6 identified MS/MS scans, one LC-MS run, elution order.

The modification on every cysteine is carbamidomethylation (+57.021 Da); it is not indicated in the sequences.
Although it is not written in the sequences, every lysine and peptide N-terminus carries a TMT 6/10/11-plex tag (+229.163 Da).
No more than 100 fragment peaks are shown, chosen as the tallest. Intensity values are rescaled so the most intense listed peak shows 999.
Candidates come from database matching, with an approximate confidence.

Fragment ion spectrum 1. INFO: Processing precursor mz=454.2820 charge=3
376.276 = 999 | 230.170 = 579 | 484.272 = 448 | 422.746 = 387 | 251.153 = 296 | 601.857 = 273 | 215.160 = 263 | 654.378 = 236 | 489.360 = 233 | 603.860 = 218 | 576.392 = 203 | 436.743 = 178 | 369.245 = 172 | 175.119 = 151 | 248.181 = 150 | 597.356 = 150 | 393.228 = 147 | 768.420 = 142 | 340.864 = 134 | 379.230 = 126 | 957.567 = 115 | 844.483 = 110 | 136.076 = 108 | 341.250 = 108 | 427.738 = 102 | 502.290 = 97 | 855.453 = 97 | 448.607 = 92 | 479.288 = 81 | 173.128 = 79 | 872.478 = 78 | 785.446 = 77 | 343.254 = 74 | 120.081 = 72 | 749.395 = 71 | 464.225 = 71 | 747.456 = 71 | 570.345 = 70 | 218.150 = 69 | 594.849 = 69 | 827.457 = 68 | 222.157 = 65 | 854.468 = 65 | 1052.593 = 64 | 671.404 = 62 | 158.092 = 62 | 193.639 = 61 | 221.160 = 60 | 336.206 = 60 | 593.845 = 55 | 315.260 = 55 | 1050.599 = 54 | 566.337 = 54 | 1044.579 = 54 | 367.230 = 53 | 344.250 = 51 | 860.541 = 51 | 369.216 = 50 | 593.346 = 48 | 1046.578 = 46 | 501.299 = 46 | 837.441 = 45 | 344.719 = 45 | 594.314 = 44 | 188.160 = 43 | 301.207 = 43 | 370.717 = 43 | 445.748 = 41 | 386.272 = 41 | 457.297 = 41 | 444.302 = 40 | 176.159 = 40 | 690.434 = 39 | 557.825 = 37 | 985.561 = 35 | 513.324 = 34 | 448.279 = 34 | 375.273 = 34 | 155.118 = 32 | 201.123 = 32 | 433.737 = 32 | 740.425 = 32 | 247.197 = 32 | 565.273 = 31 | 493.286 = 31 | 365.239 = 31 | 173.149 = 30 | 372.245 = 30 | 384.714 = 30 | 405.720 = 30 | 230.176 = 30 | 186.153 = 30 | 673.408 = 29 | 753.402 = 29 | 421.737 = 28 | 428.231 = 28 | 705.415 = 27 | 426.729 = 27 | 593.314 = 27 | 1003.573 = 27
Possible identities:
1. RDLGNSIK, probability 99%
PTMs: only the fixed ones; Monoisotopic mass: 1359.8240 Da; Observed mass: 1359.824 Da; Order taken from the database: none
Peak annotations: 173.128: int SI-28, 193.639: b1^2+, 201.123: int SI, 230.170: tag ion, 251.153: b2^2+, 336.206: b4^2+, 376.276: y1, 384.714: b5-17^2+, 386.272: b1, 393.228: b5^2+, 427.738: b6-18^2+, 428.231: b6-17^2+, 436.743: b6^2+, 448.279: precursor-18^3+, 448.607: precursor-17^3+, 484.272: b2-17, 489.360: y2, 493.286: b7^2+, 501.299: b2, 576.392: y3, 597.356: b3-17, 654.378: b4-17, 671.404: b4, 673.408: y4-17, 690.434: y4, 747.456: y5, 768.420: b5-17, 785.446: b5, 844.483: a6, 854.468: b6-18, 855.453: b6-17, 860.541: y6, 872.478: b6, 957.567: a7, 985.561: b7

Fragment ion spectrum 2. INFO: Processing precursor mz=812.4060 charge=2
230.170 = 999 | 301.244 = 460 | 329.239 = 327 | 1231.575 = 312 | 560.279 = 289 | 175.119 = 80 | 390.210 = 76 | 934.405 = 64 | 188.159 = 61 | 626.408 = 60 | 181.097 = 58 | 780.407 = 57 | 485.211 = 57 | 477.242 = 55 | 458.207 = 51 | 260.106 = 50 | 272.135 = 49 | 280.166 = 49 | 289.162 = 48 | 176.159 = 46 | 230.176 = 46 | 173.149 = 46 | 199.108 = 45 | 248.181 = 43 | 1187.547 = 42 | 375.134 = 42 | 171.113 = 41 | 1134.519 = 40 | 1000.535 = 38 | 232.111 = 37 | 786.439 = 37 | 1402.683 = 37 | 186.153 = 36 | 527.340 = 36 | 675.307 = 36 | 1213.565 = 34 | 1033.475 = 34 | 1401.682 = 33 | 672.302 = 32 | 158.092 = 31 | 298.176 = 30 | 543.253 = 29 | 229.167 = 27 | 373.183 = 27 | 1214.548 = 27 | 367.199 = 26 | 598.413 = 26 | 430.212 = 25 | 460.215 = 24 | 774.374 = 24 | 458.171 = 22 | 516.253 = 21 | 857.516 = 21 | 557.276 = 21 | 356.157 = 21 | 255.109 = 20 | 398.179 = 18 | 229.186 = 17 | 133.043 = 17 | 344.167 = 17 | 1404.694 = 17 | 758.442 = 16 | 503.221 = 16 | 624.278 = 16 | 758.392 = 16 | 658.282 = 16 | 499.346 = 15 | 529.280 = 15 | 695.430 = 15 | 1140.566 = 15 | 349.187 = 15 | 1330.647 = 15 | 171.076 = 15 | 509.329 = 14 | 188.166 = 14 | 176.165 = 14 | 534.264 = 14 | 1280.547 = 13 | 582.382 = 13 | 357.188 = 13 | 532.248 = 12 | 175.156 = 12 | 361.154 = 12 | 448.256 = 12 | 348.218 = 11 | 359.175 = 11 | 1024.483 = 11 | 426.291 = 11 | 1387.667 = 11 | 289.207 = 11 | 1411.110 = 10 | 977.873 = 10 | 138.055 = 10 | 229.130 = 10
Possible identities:
1. VPTVCVDM[Oxidation]STNR, probability 99%
PTMs: oxidation on M8; Monoisotopic mass: 1622.7959 Da; Observed mass: 1622.797 Da; Order taken from the database: V6-D7
Peak annotations: 133.043: imm(C(cam)), 158.092: y1-17, 175.119: y1, 230.170: tag ion, 272.135: y2-17, 280.166: int PTV-18, 289.162: y2, 298.176: int PTV, 301.244: a1, 329.239: b1, 359.175: int VCV, 361.154: y6-18^2+, 373.183: y3-17, 375.134: int CVD, 390.210: y3, 426.291: b2, 458.207: int PTVC, 460.215: y4-17, 477.242: y4, 499.346: a3, 509.329: b3-18, 527.340: b3, 557.276: int PTVCV, 560.279: y5-64, 598.413: a4, 624.278: y5, 626.408: b4, 672.302: int PTVCVD, 675.307: y6-64, 758.442: a5, 774.374: y7-64, 780.407: precursor-64^2+, 786.439: b5, 934.405: y8-64, 1000.535: b7, 1033.475: y9-64, 1134.519: y10-64, 1231.575: y11-64

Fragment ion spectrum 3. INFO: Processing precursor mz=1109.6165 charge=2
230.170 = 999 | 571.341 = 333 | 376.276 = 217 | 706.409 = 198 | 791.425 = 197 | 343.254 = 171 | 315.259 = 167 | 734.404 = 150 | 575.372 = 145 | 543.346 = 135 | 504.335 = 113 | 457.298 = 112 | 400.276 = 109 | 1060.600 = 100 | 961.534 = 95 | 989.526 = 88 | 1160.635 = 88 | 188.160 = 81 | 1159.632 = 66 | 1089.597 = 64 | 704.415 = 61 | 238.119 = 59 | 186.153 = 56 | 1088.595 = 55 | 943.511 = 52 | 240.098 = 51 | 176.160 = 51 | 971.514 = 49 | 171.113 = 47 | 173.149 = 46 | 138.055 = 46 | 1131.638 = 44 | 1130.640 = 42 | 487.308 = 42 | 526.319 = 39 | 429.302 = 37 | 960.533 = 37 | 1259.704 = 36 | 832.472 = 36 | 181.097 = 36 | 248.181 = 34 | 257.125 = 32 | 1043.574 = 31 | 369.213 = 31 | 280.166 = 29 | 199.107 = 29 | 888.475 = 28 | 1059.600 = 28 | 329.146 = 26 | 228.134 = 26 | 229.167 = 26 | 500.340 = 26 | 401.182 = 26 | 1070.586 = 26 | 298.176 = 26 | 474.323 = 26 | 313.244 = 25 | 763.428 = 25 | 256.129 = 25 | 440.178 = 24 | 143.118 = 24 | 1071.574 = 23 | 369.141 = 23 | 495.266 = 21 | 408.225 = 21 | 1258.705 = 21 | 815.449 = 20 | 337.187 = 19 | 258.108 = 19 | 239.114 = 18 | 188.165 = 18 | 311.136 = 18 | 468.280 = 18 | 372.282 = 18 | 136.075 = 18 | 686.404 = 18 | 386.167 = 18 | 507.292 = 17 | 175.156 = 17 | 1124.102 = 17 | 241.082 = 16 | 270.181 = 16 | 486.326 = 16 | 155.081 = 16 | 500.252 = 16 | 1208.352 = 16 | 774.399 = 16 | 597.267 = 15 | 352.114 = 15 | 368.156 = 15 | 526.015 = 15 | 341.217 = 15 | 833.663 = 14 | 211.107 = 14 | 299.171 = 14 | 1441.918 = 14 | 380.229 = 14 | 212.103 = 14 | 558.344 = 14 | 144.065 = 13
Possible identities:
1. LGGNYGPTVAVQQEAQK, probability 99%
PTMs: only the fixed ones; Monoisotopic mass: 2217.2159 Da; Observed mass: 2217.218 Da; Order taken from the database: none
Peak annotations: 136.075: imm(Y), 143.118: int VA-28, 155.081: int GP, 171.113: int VA, 181.097: int PT-18, 199.107: int PT, 228.134: int VQ, 230.170: tag ion, 238.119: int GPT-18, 240.098: int QE-18, 256.129: int GPT, 257.125: int QQ, 258.108: int QE, 270.181: int VAV, 280.166: int PTV-18, 298.176: int PTV, 299.171: int AVQ, 311.136: int QEA-18, 315.259: a1, 329.146: int QEA, 343.254: b1, 368.156: int QQE-18, 369.213: int PTVA, 372.282: a2, 376.276: y1, 386.167: int QQE, 400.276: b2, 429.302: a3, 457.298: b3, 468.280: int PTVAV, 486.326: y2-18, 487.308: y2-17, 504.335: y2, 543.346: a4, 558.344: y3-17, 571.341: b4, 575.372: y3, 686.404: y4-18, 704.415: y4, 706.409: a5, 734.404: b5, 763.428: a6, 774.399: b6-17, 791.425: b6, 815.449: y5-17, 832.472: y5, 888.475: b7, 943.511: y6-17, 960.533: y6, 961.534: a8, 971.514: b8-18, 989.526: b8, 1059.600: y7, 1060.600: a9, 1070.586: b9-18, 1071.574: b9-17, 1088.595: b9, 1089.597: b9 isotope, 1130.640: y8, 1131.638: a10, 1159.632: b10, 1160.635: b10 isotope, 1258.705: b11

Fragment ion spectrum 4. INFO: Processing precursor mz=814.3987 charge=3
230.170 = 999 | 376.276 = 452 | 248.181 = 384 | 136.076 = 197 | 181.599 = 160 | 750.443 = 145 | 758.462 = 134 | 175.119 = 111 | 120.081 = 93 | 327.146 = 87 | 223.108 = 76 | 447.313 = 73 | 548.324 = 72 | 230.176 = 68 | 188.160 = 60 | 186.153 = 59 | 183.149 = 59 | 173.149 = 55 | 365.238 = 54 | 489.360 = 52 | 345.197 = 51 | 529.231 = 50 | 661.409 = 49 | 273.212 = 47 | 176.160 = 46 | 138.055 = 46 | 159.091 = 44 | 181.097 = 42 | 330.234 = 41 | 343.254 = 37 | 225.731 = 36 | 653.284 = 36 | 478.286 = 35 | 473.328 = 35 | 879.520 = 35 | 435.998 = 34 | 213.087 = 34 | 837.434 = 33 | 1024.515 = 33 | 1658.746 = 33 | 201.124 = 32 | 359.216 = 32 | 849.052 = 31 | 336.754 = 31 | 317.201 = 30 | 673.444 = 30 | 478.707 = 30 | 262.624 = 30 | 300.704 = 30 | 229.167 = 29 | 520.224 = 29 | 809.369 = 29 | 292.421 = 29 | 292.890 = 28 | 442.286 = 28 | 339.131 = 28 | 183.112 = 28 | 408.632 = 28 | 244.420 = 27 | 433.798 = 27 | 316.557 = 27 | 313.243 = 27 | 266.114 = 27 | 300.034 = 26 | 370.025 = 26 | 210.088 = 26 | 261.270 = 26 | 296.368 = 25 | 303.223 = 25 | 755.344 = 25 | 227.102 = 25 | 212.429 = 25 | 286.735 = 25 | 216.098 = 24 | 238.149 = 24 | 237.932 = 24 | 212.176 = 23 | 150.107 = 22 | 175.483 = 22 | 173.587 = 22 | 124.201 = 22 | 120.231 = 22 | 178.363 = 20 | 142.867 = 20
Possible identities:
1. M[Oxidation]M[Oxidation]EYGTTMVSYQPLGDK, probability 90%
PTMs: oxidation on M1 and oxidation on M2; Monoisotopic mass: 2440.1730 Da; Observed mass: 2440.174 Da; Order taken from the database: M1-E3, Y4-Q12, G15-D16
Peak annotations: 136.076: imm(Y), 230.170: tag ion, 376.276: y1, 548.324: y3, 653.284: b3, 661.409: y4, 758.462: y5, 809.369: b5-64

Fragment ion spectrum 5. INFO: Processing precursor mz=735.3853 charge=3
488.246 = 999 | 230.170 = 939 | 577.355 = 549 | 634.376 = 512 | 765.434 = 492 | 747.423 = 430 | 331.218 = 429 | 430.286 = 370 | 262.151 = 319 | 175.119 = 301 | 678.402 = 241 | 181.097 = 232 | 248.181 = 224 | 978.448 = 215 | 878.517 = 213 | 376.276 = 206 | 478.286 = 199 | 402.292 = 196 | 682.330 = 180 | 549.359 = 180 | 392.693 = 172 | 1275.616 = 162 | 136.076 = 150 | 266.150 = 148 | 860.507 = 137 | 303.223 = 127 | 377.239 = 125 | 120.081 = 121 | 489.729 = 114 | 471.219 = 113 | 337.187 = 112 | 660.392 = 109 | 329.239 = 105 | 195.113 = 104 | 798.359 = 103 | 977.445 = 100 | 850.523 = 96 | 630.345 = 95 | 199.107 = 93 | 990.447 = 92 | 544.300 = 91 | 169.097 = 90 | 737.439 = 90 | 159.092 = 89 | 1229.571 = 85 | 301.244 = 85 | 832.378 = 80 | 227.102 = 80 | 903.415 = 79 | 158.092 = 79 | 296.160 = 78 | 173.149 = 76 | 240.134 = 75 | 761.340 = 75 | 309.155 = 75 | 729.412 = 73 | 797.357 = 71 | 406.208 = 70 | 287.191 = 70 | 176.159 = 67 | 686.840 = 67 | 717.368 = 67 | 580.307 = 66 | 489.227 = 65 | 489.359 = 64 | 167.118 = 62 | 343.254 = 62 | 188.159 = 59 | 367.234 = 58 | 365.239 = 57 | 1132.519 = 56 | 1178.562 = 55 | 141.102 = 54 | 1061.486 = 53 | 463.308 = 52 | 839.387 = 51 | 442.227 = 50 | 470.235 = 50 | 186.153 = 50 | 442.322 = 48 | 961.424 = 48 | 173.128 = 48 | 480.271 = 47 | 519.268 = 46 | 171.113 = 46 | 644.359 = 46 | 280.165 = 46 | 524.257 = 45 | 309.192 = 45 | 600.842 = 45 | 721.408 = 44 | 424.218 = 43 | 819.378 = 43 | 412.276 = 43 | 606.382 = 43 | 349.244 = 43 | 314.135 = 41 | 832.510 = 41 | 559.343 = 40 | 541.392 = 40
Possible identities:
1. FTVTSLPPAASAASADPESR, probability 99%
PTMs: only the fixed ones; Monoisotopic mass: 2203.1324 Da; Observed mass: 2203.134 Da; Order taken from the database: S14-D16, P17-E18
Peak annotations: 120.081: imm(F), 158.092: y1-17, 175.119: y1, 230.170: tag ion, 240.134: int PAA, 262.151: y2, 266.150: int PPA, 314.135: int PES, 337.187: int PPAA, 349.244: a1, 377.239: b1, 424.218: int PPAAS, 470.235: y4-18, 471.219: y4-17, 478.286: b2, 488.246: y4, 549.359: a3, 559.343: b3-18, 577.355: b3, 660.392: b4-18, 678.402: b4, 737.439: a5, 747.423: b5-18, 761.340: y7, 765.434: b5, 832.378: y8, 850.523: a6, 860.507: b6-18, 878.517: b6, 903.415: y9, 990.447: y10, 1061.486: y11, 1132.519: y12, 1229.571: y13

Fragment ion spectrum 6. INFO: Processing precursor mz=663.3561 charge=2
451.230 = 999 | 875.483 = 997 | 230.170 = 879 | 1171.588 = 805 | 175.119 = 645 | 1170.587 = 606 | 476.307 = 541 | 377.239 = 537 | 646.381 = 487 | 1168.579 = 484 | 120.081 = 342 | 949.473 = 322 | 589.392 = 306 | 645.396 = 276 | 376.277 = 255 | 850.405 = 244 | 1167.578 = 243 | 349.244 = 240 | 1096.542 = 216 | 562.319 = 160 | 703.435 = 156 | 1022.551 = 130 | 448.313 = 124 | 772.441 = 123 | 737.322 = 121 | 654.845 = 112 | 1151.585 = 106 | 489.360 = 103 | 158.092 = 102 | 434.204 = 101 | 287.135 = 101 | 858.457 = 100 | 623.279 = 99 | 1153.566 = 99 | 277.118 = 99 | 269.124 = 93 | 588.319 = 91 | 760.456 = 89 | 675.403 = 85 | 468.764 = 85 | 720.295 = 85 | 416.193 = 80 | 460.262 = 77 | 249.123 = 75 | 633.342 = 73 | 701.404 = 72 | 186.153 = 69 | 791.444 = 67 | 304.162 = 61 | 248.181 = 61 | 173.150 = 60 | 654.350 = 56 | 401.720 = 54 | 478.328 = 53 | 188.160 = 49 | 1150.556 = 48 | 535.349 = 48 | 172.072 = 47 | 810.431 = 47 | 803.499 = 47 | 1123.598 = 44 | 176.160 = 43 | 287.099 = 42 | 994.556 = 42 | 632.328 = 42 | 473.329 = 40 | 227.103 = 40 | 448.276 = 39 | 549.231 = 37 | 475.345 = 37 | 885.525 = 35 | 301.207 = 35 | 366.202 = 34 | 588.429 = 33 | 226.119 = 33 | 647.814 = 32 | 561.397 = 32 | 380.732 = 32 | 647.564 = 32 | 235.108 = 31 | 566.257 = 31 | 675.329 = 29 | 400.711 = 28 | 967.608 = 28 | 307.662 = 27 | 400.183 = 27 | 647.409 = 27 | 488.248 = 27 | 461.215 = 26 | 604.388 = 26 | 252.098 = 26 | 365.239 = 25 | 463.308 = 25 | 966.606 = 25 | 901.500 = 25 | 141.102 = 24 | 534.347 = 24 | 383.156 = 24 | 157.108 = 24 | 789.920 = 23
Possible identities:
1. FVLNGDFER, probability 99%
PTMs: only the fixed ones; Monoisotopic mass: 1324.6978 Da; Observed mass: 1324.698 Da; Order taken from the database: none
Peak annotations: 120.081: imm(F), 157.108: y1-18, 158.092: y1-17, 172.072: int NG, 175.119: y1, 230.170: tag ion, 249.123: int FE-28, 277.118: int FE, 287.099: int NGD, 287.135: y2-17, 304.162: y2, 349.244: a1, 377.239: b1, 400.183: int LNGD, 434.204: y3-17, 448.313: a2, 451.230: y3, 476.307: b2, 549.231: y4-17, 561.397: a3, 566.257: y4, 589.392: b3, 623.279: y5, 654.350: precursor-18^2+, 654.845: precursor-17^2+, 703.435: b4, 720.295: y6-17, 737.322: y6, 760.456: b5, 850.405: y7, 858.457: b6-17, 875.483: b6, 949.473: y8, 994.556: a7, 1022.551: b7, 1123.598: a8, 1151.585: b8

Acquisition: The sample is from Rattus norvegicus. Conditions of this sample: material: whole brain. Enzyme: trypsin. Instrument: Orbitrap Fusion, HCD.